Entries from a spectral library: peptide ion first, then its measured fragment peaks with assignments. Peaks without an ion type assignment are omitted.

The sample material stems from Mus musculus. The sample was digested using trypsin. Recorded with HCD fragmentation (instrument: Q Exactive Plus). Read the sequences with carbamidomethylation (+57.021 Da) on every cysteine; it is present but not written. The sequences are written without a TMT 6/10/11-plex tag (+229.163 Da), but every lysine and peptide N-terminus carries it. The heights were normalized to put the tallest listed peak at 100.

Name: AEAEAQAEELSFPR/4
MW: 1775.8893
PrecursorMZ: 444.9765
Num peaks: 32
101.071 12 imm. Q
102.055 49 imm. E
120.080 59 imm. F
158.092 11 y1-NH3+
173.091 18 internal EA-CO
175.118 45 y1+
183.075 22 internal EA-H2O
200.102 31 internal AQ
201.086 33 internal EA
230.169 25 tag ion
241.080 19 internal EE-H2O
255.144 55 y2-NH3+
259.091 15 internal EE
272.170 79 y2+
301.205 20 b1+
312.118 8 internal EAE-H2O
330.129 8 internal EAE
402.252 14 a2+
419.238 34 y3+
430.248 71 b2+
473.289 14 a3+
501.284 62 b3+
506.270 92 y4+
602.332 13 y5-NH3+
612.315 7 b4-H2O+
619.352 15 y5+
630.326 100 b4+
701.362 29 b5+
748.394 12 y6+
829.419 28 b6+
877.436 7 y7+
900.457 8 b7+
Confidence: 0.99

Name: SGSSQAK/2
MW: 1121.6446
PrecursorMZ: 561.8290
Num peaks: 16
230.169 100 tag ion
289.206 8 a1+
317.201 15 b1+
374.222 7 b2+
376.274 23 y1+
433.260 6 a3+
447.311 19 y2+
461.254 9 b3+
548.286 8 b4+
552.824 11 prec-H2O++
575.370 5 y3+
648.350 7 a5+
662.401 9 y4+
676.343 17 b5+
747.377 11 b6+
806.453 14 y6+
Confidence: 0.99

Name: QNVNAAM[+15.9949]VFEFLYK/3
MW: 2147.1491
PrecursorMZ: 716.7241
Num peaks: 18
120.081 76 imm. F
136.075 16 imm. Y
230.170 75 tag ion
249.123 11 internal FE-CO
277.117 25 internal FE
376.275 100 y1+
472.270 11 b2+
539.338 88 y2+
571.337 15 b3+
652.422 27 y3+
685.381 28 b4+
756.417 29 b5+
799.490 20 y4+
827.454 41 b6+
910.493 10 b7-CH4SO+
928.530 10 y5+
974.489 23 b7+
1073.557 8 b8+
Confidence: 0.99

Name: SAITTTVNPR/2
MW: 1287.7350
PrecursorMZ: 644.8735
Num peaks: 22
158.092 18 y1-NH3+
175.118 32 y1+
230.169 100 tag ion
255.144 68 y2-NH3+
272.171 39 y2+
289.205 13 a1+
317.201 36 b1+
360.243 19 a2+
369.186 27 y3-NH3+
388.238 43 b2+
501.321 29 b3+
602.369 16 b4+
635.867 12 prec-H2O++
685.407 11 b5-H2O+
703.418 14 b5+
786.451 24 b6-H2O+
788.423 21 y7+
804.462 23 b6+
885.521 11 b7-H2O+
901.506 16 y8+
972.544 15 y9+
1017.573 13 b8+
Confidence: 0.99

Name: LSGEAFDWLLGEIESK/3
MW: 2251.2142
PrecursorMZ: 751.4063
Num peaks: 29
102.055 3 imm. E
120.081 18 imm. F
159.091 100 imm. W
171.112 5 internal LG
187.071 5 internal GE
215.138 4 internal EI-CO
230.169 24 tag ion
243.133 4 internal EI
263.102 7 internal FD
274.117 5 internal DW-CO
300.155 6 internal LGE
302.113 4 internal DW
334.138 3 internal AFD
343.253 5 b1+
376.274 25 y1+
430.285 3 b2+
463.306 36 y2+
574.338 5 y3-H2O+
592.348 37 y3+
616.349 15 b4+
687.384 24 b5+
705.432 17 y4+
834.458 12 b6+
891.495 23 y6+
949.479 80 b7+
1004.578 8 y7+
1107.562 4 a8+
1135.558 17 b8+
1248.642 7 b9+
Confidence: 0.99

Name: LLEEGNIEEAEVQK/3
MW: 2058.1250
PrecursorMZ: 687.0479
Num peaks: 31
102.055 22 imm. E
172.071 10 internal GN
173.092 8 internal EA-CO
183.076 7 internal EA-H2O
201.087 21 internal EA
230.170 36 tag ion
241.081 13 internal EE-H2O
243.133 9 internal LE
244.157 7 y2-NH3++
259.092 19 internal EE
312.118 9 internal EEA-H2O
330.129 7 internal EEA
343.253 18 b1+
376.275 62 y1+
456.337 23 b2+
486.324 7 y2-H2O+
487.306 22 y2-NH3+
504.333 83 y2+
585.380 33 b3+
603.401 39 y3+
714.423 29 b4+
732.444 18 y4+
771.443 23 b5+
803.480 13 y5+
857.490 14 a6+
885.485 100 b6+
932.521 7 y6+
970.572 5 a7+
998.568 21 b7+
1127.612 10 b8+
1256.653 6 b9+
Confidence: 0.99